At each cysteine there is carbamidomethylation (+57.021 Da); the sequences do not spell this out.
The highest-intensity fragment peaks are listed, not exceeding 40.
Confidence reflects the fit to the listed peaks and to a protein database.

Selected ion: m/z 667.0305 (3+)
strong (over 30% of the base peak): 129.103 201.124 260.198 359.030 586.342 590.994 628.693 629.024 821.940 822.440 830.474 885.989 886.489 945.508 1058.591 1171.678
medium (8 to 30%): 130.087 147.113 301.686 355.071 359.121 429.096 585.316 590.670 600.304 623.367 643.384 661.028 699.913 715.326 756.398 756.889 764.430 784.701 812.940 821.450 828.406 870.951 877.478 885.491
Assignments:
- 147.113: y1
- 260.198: y2
- 301.686: y5++
- 830.474: y7
- 945.508: y8
- 1058.591: y9
- 1171.678: y10
- 586.342: y10++
- 699.913: y12++
- 764.430: y13++
- 821.940: y14++
- 885.989: y15++
- 590.994: y15+++
- 628.693: y16+++
- 715.326: b6
- 828.406: b7
- 585.316: b10++
- 129.103: y1-H2O
- 130.087: y1-NH3
- 812.940: y14-H2O++
- 877.478: y15-NH3++
- 201.124: a2
- 661.028: precursor-H2O+++
- 359.121: DEN internal
- 629.024: y16+++ 13C
- 822.440: y14++ 13C
- 886.489: y15++ 13C
Assignment: DIKDENILIDLN[+0.9840]RGELK
Estimated probability: 99%
Other candidates: none in contention
Mods: deamidation on N12
Molecular formula: C86H147N23O31
Calculated monoisotopic mass: 1998.0633 Da
Error: +3.2 ppm
Source protein: Serine/threonine-protein kinase pim-1 (PIM1, P11309)
Position in protein: 167-183
Observed mass: 1998.070 Da
Residues the ladder does not order: L11-N12, R13-E15

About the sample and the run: Sample organism: Homo sapiens. Cleavage enzyme: trypsin. Fragmentation was done with HCD.